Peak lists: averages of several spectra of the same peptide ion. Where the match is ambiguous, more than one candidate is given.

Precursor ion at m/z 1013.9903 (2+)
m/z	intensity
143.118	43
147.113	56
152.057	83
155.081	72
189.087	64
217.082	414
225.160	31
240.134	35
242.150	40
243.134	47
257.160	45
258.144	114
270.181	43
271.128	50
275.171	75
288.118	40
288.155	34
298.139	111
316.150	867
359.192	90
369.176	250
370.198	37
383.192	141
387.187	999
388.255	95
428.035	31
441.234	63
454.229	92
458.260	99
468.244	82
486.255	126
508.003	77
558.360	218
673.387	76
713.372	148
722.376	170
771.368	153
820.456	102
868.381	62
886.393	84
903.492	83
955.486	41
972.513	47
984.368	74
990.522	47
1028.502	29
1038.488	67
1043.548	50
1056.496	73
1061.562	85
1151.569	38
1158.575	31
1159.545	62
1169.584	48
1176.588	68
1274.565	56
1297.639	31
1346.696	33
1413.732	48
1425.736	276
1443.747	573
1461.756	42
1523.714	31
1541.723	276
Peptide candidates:
1) SEVAVPGIDAST[Phospho]FDGIIQK [moderate, 75%]
2) SEVAVPGIDAS[Phospho]TFDGIIQK [very weak, 20%]
The peaks do not settle the modification site.
Protein: Peroxiredoxin OsmC (osmC, P0C0L2)
Location: 102-120
Fragment assignments under the best match: y1 = 147.113 | int. PG = 155.081 | a2 = 189.087 | b2 = 217.082 | int. IQ = 242.150 | y2-H2O = 257.160 | y2-NH3 = 258.144 | int. VAV = 270.181 | y2 = 275.171 | a3 = 288.155 | b3-H2O = 298.139 | b3 = 316.150 | a4 = 359.192 | b4-H2O = 369.176 | int. PGID = 383.192 | b4 = 387.187 | y3 = 388.255 | int. PGIDA = 454.229 | a5 = 458.260 | b5-H2O = 468.244 | b5 = 486.255 | y5 = 558.360 | y6 = 673.387 | y14-H3PO4^2+ = 722.376 | y14^2+ = 771.368 | y7 = 820.456 | y8-H3PO4 = 903.492 | y9-H3PO4 = 990.522 | y10-H3PO4 = 1061.562 | y10 = 1159.545 | y11-H3PO4 = 1176.588 | y11 = 1274.565 | y13-H3PO4 = 1346.696 | y14-H3PO4 = 1443.747 | y14-H2O = 1523.714 | y14 = 1541.723

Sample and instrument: Organism(s): Escherichia coli. Ions fragmented via HCD.